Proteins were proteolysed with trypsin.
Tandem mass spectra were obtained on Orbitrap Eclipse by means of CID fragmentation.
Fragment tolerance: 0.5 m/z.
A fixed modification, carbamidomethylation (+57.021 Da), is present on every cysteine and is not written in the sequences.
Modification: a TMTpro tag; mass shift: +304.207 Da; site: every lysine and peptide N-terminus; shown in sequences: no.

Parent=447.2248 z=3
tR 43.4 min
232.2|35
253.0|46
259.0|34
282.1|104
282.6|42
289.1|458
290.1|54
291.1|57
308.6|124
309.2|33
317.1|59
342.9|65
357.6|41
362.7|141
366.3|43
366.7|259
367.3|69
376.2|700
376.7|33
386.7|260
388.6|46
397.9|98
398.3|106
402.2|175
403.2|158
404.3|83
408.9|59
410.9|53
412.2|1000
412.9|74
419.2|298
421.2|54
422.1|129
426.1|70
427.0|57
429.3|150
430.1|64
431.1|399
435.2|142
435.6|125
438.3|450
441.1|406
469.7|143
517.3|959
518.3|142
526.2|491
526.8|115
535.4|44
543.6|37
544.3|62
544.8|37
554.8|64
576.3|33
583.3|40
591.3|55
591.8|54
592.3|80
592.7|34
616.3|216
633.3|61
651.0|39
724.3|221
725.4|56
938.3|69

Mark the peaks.
232.2 = y2 | 289.1 = y3 | 402.2 = y4 | 517.3 = y5 | 616.3 = y6 | 308.6 = y6++ | 388.6 = y7++ | 724.3 = b4 | 362.7 = b4++ | 412.2 = b5++ | 938.3 = b6 | 469.7 = b6++ | 526.2 = b7++ | 554.8 = b8++ | 583.3 = b9++ | 441.1 = p-H2O+++ | 518.3 = y5 isotope | 725.4 = b4 isotope

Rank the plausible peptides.
SDGCVDIGGR (99%)